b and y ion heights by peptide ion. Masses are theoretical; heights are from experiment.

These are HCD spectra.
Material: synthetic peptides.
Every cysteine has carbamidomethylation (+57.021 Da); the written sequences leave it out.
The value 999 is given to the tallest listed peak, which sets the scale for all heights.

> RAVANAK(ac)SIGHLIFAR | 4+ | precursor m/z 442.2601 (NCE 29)
[
175.12  90 y1
228.15  30 b2
246.16  60 y2
327.21  240 b3
378.73  210 y6^2
393.22  290 y3
395.24  30 y10^3
398.25  300 b4
407.24  440 y7^2
418.92  40 y11^3
463.78  160 y8^2
506.31  470 y4
507.30  999 y9^2
512.29  470 b5
583.33  709 b6
592.35  310 y10^2
619.39  529 y5
627.87  120 y11^2
684.89  10 y12^2
753.44  10 b7
756.45  100 y6
813.47  400 y7
926.56  50 y8
1010.57  20 b10
1013.59  90 y9
]

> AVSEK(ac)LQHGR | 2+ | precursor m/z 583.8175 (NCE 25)
[
171.11  170 b2
175.12  30 y1
232.14  160 y2
258.14  40 b3
369.20  140 y3
390.73  50 y6^2
455.25  70 y7^2
497.26  210 y4
498.76  999 y8^2
548.30  60 y9^2
610.34  140 y5
670.38  50 b6
780.45  120 y6
909.49  110 y7
935.49  40 b8
996.52  470 y8
]

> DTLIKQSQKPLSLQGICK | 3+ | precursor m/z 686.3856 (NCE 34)
[
147.11  400 y1
217.08  422 b2
307.14  710 y2
330.17  555 b3
443.25  178 b4
477.25  333 y4
508.28  289 y9^2
572.33  67 y10^2
605.31  155 y5
699.40  178 b6
718.39  244 y6
743.91  67 y13^2
786.44  111 b7
805.42  644 y7
807.95  244 y14^2
864.50  111 y15^2
914.49  67 b8
918.51  244 y8
921.04  44 y16^2
1015.56  999 y9
1042.59  111 b9
1143.66  67 y10
1358.75  89 y12
]

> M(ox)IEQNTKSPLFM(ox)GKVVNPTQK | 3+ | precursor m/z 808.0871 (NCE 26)
[
147.11  200 y1
261.13  599 b2
390.17  400 b3
473.27  400 y4
559.31  200 y10^2
587.31  200 y5
632.84  200 y11^2
686.38  200 y6
737.91  200 y13^2
781.42  999 y14^2
785.45  400 y7
845.47  200 y15^2
896.00  200 y16^2
953.02  400 y17^2
970.57  400 y9
975.49  200 b17^2
1017.05  400 y18^2
1074.55  200 b19^2
1081.57  599 y19^2
]

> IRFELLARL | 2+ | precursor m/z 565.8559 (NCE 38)
[
132.10  40 y1
270.19  40 b2
359.24  30 y3
472.32  70 y4
500.31  20 b8^2
509.31  999 y8^2
546.30  110 b4
585.41  80 y5
659.39  100 b5
714.45  50 y6
772.47  90 b6
843.51  80 b7
861.52  230 y7
]

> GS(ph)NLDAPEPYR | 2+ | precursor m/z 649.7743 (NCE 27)
[
175.12  40 y1
331.17  10 y5^2
339.07  20 b3
435.24  230 y3
564.28  70 y4
661.33  999 y5
732.37  430 y6
847.39  559 y7
960.48  100 y8
]

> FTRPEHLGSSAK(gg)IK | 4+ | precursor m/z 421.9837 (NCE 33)
[
147.11  589 y1
249.12  210 b2
260.20  460 y2
313.50  20 b8^3
316.16  20 b5^2
342.51  20 b9^3
384.69  999 b6^2
405.22  130 b3
441.24  330 b7^2
469.75  549 b8^2
502.28  30 b4
502.33  360 y3
513.26  300 b9^2
556.78  150 b10^2
573.37  80 y4
592.30  140 b11^2
631.32  549 b5
660.40  40 y5
747.44  390 y6
768.38  859 b6
804.46  60 y7
881.46  80 b7
938.48  60 b8
]

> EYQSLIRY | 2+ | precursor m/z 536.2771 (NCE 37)
[
182.08  260 y1
293.11  210 b2
338.18  380 y2
390.22  240 y6^2
421.17  10 b3
445.74  150 b7^2
451.27  380 y3
564.35  330 y4
651.38  999 y5
779.44  569 y6
890.47  30 b7
942.50  40 y7
]

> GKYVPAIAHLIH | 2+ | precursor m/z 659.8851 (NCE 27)
[
156.08  230 y1
186.12  250 b2
269.16  60 y2
349.19  230 b3
382.24  30 y3
436.26  130 y8^2
448.26  609 b4
469.27  20 b9^2
485.80  20 y9^2
519.30  60 y4
525.81  30 b10^2
545.31  10 b5
567.33  30 y10^2
582.35  20 b11^2
590.34  70 y5
703.42  30 y6
729.43  30 b7
774.46  30 y7
800.47  10 b8
871.51  999 y8
937.53  10 b9
970.58  100 y9
1050.61  40 b10
1133.65  100 y10
1163.69  100 b11
]

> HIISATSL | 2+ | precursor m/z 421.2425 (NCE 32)
[
110.07  380 Imm-H
132.10  809 y1
219.13  659 y2
251.15  999 b2
364.23  350 b3
451.27  270 b4
522.30  180 b5
623.35  70 b6
710.38  30 b7
]

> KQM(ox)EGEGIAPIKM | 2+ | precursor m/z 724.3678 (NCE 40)
[
150.06  50 y1
257.16  100 b2
278.15  999 y2
391.24  75 y3
404.20  50 b3
488.29  275 y4
533.24  50 b4
559.33  100 y5
719.30  75 b6
776.32  275 b7
889.41  150 b8
960.45  175 b9
]